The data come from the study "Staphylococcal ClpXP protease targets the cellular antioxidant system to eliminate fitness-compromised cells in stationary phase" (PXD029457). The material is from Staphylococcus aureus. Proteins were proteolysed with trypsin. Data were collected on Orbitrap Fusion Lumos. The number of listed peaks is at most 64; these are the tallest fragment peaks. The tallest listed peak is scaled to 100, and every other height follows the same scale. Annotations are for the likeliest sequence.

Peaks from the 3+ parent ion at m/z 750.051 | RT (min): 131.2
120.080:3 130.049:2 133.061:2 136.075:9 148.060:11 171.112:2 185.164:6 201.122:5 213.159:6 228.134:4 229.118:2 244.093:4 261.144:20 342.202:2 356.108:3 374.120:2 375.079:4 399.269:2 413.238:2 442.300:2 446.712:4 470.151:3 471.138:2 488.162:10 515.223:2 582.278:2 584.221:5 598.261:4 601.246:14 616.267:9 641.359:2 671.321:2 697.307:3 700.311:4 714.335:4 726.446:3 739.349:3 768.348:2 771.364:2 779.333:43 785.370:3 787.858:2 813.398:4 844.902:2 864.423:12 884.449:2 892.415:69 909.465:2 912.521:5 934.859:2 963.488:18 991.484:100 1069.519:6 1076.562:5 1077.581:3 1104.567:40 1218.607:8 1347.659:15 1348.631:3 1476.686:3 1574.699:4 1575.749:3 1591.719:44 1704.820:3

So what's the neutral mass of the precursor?
The calculation (m/z − 1.00728) × 3 returns 2247.131 Da.

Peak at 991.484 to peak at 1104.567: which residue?
For a gap of 113.083, the match is leucine or isoleucine (L/I), with residue mass 113.084.

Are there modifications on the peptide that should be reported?
No modification to report.

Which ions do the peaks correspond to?
y1	148.060
y2	261.144
b4	515.223
b5	616.267
b6	779.333
b7	892.415
b7++	446.712
b8	991.484
b9	1104.567
b10	1218.607
b11	1347.659
b12	1476.686
b13	1591.719
b14	1704.820
y1-H2O	130.049
y3-H2O	342.202
y4-H2O	413.238
b5-H2O	598.261
b13-NH3	1574.699
b13-NH3++	787.858
a7	864.423
a8	963.488
int(AV)	171.112
int(LV-CO)	185.164
int(DI-CO)	201.122
int(LV)	213.159
int(LN)	228.134
int(DI)	229.118
int(NE)	244.093
int(EED-H2O)	356.108
int(EED)	374.120
int(NEED)	488.162
imm. Y	136.075

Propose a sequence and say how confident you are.
RDNETYLVLNEEDILAVIE (99%)

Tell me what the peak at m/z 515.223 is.
The ion at m/z 515.223 is b4, corresponding to the first 4 residues (RDNE), charge 1+.

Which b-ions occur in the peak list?
b4, b5, b6, b7, b8, b9, b10, b11, b12, b13 and b14.

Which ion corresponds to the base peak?
The ion b8 accounts for m/z 991.484: the first 8 residues (RDNETYLV), charge 1+.

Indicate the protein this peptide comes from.
Co-chaperonin GroES (groES, P0A014), residues 76 to 94 (shared; other genes: 3).